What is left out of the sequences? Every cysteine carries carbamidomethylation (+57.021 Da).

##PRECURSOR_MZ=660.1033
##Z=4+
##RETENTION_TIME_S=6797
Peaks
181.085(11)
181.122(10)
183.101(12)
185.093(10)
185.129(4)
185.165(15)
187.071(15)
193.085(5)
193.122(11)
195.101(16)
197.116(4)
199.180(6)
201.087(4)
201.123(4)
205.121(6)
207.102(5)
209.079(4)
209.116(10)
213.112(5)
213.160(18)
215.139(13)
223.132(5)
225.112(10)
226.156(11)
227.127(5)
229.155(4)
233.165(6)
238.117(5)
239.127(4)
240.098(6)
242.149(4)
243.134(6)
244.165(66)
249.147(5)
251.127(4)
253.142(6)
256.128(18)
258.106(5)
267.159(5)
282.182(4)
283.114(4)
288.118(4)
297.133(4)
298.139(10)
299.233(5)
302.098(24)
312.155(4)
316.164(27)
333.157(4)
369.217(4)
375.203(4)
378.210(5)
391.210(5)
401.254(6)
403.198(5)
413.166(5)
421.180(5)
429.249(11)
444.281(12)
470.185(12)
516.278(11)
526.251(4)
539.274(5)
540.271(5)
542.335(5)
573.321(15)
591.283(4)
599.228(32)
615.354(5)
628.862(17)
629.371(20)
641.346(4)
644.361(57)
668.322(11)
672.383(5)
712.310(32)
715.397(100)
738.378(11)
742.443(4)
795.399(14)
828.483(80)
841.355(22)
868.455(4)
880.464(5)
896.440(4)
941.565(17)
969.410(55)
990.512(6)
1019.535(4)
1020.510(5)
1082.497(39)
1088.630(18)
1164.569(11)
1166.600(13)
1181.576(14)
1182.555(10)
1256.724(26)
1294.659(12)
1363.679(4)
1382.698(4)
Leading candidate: N[Deamidated]ADPAELEQIVLSPAFILAAESLPK
P(correct): 0.99
Mods: deamidation on N1
Error: -4.1 ppm
Bonds covered: 19 of 24
Stretches of unproven order: N1-A2, P4-A5, P14-A15, S22-L23, P24-K25
Annotated peaks: internal-SP at 185.093 | internal-LA at 185.129 | internal-IV-CO at 185.165 | b2 at 187.071 | internal-AE at 201.087 | internal-LS at 201.123 | internal-IV at 213.160 | internal-EL-CO at 215.139 | y2-H2O at 226.156 | internal-SPA-H2O at 238.117 | internal-EQ-H2O at 240.098 | internal-QI at 242.149 | internal-EL at 243.134 | y2 at 244.165 | internal-SPA at 256.128 | internal-EQ at 258.106 | internal-AES at 288.118 | internal-PAE at 298.139 | b3 at 302.098 | internal-PAF at 316.164 | internal-SPAF at 403.198 | internal-DPAE at 413.166 | internal-PAFI at 429.249 | y4 at 444.281 | b5 at 470.185 | internal-PAFIL at 542.335 | y5 at 573.321 | b6 at 599.228 | y12^2 at 628.862 | y6 at 644.361 | internal-PAELEQ at 668.322 | y13^2 at 672.383 | b7 at 712.310 | y7 at 715.397 | y8 at 828.483 | b8 at 841.355 | y9 at 941.565 | b9 at 969.410 | b10 at 1082.497 | y10 at 1088.630 | b11 at 1181.576 | y12 at 1256.724 | b12 at 1294.659 | b13-H2O at 1363.679

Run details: The biological source of the sample is Homo sapiens. Conditions of this sample: material: lung tissue; clinical group: lung adenocarcinoma tumor; method: nanoLC-MS/MS, Q Exactive Plus, data-dependent, label-free. Proteolytic enzyme: trypsin. Fragmentation was carried out by HCD.